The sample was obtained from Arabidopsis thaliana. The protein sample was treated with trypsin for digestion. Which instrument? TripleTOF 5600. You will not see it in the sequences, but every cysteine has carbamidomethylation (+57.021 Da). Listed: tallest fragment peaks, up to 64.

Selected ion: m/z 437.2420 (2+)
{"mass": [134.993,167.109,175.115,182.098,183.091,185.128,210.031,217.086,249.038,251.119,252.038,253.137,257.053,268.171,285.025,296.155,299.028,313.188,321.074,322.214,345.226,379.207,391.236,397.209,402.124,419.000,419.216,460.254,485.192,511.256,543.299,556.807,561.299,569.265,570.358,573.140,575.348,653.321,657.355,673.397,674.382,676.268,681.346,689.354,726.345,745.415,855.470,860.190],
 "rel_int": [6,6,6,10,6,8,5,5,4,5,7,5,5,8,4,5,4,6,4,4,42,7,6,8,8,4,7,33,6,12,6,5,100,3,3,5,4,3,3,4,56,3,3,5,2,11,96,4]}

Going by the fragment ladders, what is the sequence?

The precursor m/z of 437.2420 at charge 2+ translates to a neutral mass of 872.469 Da.

y-ion series, C-terminus onward, starting at 19.018 (water plus a proton):
y? 345.226: +326.208 = a stretch that the mass alone does not identify
y? 460.254: +115.028 = D
y? 561.299: +101.045 = T
y? 674.382: +113.083 = L/I
y? 745.415: +71.033 = A
MH+ - last y ion: 128.06 = Q

Result: QALTD[326.208 Da], incomplete where a mass is shown. Any L could be I.

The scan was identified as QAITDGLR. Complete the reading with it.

326.208 Da is GLR, whose residues add up to 326.207.
The whole peptide comes to 872.472 Da, against 872.469 measured.

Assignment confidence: secure
Explained peaks:
int(AI) 185.128
b3-NH3 296.155
b3 313.188
y3 345.226
b4-NH3 397.209
y4 460.254
b5-H2O 511.256
y5-H2O 543.299
y5 561.299
b6-NH3 569.265
y6-NH3 657.355
y6 674.382
b7-H2O 681.346
y7 745.415